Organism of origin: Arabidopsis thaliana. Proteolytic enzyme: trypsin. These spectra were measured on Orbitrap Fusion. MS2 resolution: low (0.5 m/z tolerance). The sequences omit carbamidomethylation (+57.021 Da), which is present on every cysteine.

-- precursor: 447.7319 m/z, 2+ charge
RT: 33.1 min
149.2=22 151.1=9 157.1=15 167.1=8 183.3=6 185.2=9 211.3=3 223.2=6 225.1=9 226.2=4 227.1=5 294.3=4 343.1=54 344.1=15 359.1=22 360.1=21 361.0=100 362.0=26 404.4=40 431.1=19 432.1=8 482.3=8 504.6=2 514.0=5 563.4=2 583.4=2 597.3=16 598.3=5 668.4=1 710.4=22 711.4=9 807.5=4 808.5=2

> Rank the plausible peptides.
SPLDTSFK, probability 0.99

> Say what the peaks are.
m/z 157.1: a2
m/z 167.1: b2-H2O
m/z 185.2: b2
m/z 294.3: y2
m/z 404.4: y7++
m/z 482.3: y4
m/z 583.4: b6-H2O
m/z 597.3: y5
m/z 598.3: y5 M+1
m/z 710.4: y6
m/z 711.4: y6 M+1
m/z 807.5: y7
m/z 808.5: y7 M+1

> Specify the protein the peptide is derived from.
Alpha carbonic anhydrase 1, chloroplastic (ACA1, O04846), residues 241 to 248 (shared; other genes: 2).

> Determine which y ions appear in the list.
y2, y4, y5, y6 and y7.

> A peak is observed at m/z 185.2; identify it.
m/z 185.2 represents b2, namely the first 2 residues (SP), charge 1+.